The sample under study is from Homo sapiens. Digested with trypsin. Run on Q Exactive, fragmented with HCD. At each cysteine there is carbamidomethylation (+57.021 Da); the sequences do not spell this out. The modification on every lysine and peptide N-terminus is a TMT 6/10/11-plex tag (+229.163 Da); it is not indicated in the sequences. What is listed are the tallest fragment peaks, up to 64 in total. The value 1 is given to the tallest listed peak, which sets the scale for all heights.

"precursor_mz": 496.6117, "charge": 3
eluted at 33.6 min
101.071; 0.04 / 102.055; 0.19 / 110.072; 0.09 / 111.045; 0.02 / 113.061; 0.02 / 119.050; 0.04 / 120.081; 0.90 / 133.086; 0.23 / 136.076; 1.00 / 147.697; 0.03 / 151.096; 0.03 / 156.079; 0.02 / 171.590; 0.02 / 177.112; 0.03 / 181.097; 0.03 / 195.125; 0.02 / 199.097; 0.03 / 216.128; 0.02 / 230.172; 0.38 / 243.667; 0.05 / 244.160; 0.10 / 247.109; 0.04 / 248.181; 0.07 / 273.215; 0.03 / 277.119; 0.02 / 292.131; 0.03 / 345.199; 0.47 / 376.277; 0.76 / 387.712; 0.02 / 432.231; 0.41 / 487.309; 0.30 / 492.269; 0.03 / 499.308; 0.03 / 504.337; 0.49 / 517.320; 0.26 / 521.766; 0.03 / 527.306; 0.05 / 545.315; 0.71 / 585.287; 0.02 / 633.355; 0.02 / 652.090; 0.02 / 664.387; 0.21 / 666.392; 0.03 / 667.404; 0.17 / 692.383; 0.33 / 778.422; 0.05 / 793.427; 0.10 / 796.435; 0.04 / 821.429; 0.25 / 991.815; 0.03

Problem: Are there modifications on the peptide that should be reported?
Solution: Yes. Present: deamidation on N1.

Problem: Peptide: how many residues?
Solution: It contains 8 residues.

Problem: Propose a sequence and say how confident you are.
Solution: N[Deamidated]SLFEYQK (confident, 99%)

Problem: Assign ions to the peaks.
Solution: 101.071: imm(Q) | 102.055: imm(E) | 120.081: imm(F) | 136.076: imm(Y) | 230.172: tag ion | 244.160: y2-NH3^2+ | 277.119: internal FE | 292.131: internal YQ | 345.199: b1 | 376.277: y1 | 432.231: b2 | 487.309: y2-NH3 | 504.337: y2 | 517.320: a3 | 527.306: b3-H2O | 545.315: b3 | 664.387: a4 | 667.404: y3 | 692.383: b4 | 821.429: b5

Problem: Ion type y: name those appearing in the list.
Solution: y1, y2 and y3.

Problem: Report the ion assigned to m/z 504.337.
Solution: It is y2 at m/z 504.337: the last 2 residues (QK), charge 1+.

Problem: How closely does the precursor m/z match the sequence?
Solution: The calculated m/z equals 496.6097; accordingly, the error equals +4.0 ppm.